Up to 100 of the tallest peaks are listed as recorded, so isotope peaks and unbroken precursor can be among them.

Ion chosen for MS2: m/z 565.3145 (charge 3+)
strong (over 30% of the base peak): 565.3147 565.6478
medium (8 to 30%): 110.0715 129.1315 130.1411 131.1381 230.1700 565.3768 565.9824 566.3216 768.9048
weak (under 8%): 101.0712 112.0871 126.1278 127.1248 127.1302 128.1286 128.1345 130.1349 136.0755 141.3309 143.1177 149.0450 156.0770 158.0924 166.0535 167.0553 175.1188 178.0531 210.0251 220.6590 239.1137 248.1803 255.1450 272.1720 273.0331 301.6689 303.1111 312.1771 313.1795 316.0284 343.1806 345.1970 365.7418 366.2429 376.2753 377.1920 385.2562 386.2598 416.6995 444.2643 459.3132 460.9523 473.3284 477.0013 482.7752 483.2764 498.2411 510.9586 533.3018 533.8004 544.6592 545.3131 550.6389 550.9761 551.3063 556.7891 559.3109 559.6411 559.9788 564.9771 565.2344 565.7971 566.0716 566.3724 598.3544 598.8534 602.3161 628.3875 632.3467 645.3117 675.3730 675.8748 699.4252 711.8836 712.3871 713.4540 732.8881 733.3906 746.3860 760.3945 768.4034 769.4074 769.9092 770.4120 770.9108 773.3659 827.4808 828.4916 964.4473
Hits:
1. (tmt)-DVTSNW(diox)TK(tmt)PR	probable
Molecular formula: C68[13C]8H122N18[15N]2O23
Mass error: +0.9 ppm
Backbone bonds with an ion: 8 of 9
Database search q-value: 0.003
Residues whose order the peaks leave open: T7-K8
Fragment annotation: y1 175.12, y2 272.17, y4++ 365.74, y9++ 675.37, b1 345.20, b2 444.26, b3 545.31, b4 632.35, b5 746.39, b6 964.45, b8++ 711.88, y1-NH3 158.09, y2-NH3 255.15, y4-NH3 713.45, prec-H2O+++ 559.31, prec+++ 565.31, imm R-NH3 112.09, whole tag 230.17, reporter ion 126.13, reporter ion 127.12, reporter ion 127.13, reporter ion 128.13, reporter ion 128.13, reporter ion 129.13, reporter ion 130.13, reporter ion 130.14, reporter ion 131.14, y4++ isotope 366.24, prec-H2O+++ isotope 559.64, prec-H2O+++ 2nd isotope 559.98, prec+++ isotope 565.65, prec+++ 2nd isotope 565.98, prec+++ 3rd isotope 566.32, y9++ isotope 675.87, b8++ isotope 712.39

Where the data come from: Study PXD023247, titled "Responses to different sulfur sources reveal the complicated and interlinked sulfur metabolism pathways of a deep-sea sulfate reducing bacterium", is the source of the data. Sampled organism(s): Oceanidesulfovibrio marinus. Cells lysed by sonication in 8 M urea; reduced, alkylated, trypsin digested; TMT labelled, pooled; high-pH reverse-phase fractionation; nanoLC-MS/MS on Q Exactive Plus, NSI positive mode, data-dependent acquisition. Conditions of this sample: run type: fraction series; strain: CS1; material: cells. enzyme=trypsin. The peptide ions were fragmented by HCD; the mass spectrometer was Q Exactive Plus.